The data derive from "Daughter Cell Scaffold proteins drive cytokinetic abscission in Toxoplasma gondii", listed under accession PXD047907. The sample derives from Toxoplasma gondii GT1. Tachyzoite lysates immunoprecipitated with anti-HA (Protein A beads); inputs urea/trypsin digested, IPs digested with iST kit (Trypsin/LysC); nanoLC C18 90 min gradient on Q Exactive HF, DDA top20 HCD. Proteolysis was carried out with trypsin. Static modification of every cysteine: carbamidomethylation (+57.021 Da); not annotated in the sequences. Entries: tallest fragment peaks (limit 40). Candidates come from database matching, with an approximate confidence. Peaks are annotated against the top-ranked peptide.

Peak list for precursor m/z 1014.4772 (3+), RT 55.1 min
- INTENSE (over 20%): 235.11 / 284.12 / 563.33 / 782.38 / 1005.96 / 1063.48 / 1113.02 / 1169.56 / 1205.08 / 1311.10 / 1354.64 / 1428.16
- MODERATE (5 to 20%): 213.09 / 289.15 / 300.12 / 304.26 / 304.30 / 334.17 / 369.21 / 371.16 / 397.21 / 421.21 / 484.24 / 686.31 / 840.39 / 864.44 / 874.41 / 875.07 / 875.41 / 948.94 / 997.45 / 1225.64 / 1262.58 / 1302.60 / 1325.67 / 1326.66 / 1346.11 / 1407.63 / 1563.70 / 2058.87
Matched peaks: 563.33 is y4, 864.44 is y6 +WD, 1407.63 is y11, 782.38 is y12++ +R, 875.41 is y14++ +AD, 948.94 is y15++ +F, 1005.96 is y16++ +N, 1063.48 is y17++ +D, 1113.02 is y18++ +V, 1169.56 is y19++ +I, 1205.08 is y20++ +A, 1262.58 is y21++ +D, 1311.10 is y22++ +P, 1354.64 is y23++ +S, 1428.16 is y24++ +F, 334.17 is b3 +SVF, 421.21 is b4 +S, 997.45 is y16-NH3++, 1302.60 is y22-NH3++, 1346.11 is y23-NH3++, 686.31 is b7-H2O, 213.09 is int. PD, 235.11 is int. FS, 284.12 is int. PDA, 300.12 is int. SPD, 371.16 is int. SPDA, 397.21 is int. PDAI
Shortlist: {"SVFSPDAIVDNFADRPCQSAWDLFQR": "99%"}
Modifications: only the fixed ones; Chemical formula: C135H197N37O42S; Calculated monoisotopic mass: 3040.4138 Da; Mass error: -1.3 ppm; Cleavages seen: 15 of 25; Protein's organism: Toxoplasma gondii; Neutral mass: 3040.410 Da